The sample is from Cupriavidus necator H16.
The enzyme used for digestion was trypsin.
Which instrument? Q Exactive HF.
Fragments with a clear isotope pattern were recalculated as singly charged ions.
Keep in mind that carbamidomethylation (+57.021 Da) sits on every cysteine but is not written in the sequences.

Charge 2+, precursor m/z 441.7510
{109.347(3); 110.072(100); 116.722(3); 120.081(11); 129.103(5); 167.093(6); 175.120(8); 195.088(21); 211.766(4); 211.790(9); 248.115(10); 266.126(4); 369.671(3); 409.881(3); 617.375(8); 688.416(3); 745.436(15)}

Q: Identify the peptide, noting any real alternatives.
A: HGAPVFVR
Match confidence: 99%
Other contenders: none in contention

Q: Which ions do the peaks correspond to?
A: {"y1": 175.12, "y5": 617.38, "y6": 688.42, "y7": 745.44, "b2": 195.09, "b3": 266.13, "b3-H2O": 248.12, "a2": 167.09, "Imm-H": 110.07, "Imm-F": 120.08}

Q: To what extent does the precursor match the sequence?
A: Theoretical m/z 441.7509; mass error +0.3 ppm.

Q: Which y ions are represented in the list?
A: y1, y5, y6 and y7.

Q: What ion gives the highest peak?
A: It is Imm-H at m/z 110.072: the immonium ion of histidine.